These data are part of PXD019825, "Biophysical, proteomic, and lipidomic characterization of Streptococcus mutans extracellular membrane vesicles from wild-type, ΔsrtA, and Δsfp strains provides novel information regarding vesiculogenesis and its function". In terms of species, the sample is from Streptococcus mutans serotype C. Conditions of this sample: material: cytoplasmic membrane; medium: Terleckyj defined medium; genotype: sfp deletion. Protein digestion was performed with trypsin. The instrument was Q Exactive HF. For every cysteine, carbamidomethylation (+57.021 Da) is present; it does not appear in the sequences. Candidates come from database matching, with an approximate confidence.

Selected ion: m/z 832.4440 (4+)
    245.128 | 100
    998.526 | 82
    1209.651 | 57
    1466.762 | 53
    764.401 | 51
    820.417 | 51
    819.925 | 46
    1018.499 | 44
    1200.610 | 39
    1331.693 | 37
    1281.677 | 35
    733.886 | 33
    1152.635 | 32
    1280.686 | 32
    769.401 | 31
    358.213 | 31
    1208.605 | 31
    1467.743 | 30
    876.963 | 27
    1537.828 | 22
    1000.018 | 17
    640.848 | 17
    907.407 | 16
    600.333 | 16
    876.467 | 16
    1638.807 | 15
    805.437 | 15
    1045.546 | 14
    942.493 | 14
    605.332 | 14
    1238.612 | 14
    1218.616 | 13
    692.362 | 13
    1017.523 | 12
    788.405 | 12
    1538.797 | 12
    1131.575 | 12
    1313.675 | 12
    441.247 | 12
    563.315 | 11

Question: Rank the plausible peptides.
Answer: KDLSGVTSTQ[+0.9840]ISLPFITAGEAGPLHLETSLSR, very likely

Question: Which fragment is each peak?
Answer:
- 245.13: y2-NH3
- 998.53: y19++
- 1209.65: y11
- 1466.76: y14
- 819.93: y16++
- 1018.50: b10
- 1200.61: b12-H2O
- 1331.69: b13
- 733.89: y14++
- 1152.64: y10
- 1280.69: y12
- 769.40: y15++
- 358.21: y3-NH3
- 1467.74: b29-H2O++
- 876.96: y17++ isotope
- 640.85: y12++
- 600.33: b6
- 876.47: y17++
- 805.44: y7
- 942.49: y8
- 605.33: y11++
- 1218.62: b12
- 692.36: y6
- 788.41: b8
- 1131.58: b11
- 1313.68: y25++
- 563.32: y5

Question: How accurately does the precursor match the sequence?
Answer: Theory gives m/z 832.4424; the error is then +1.9 ppm.

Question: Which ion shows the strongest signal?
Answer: At m/z 245.128: y2-NH3, corresponding to the last 2 residues (SR), charge 1+ after loss of ammonia.

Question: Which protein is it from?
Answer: Chaperone protein DnaK (dnaK, O06942), residues 241 to 272.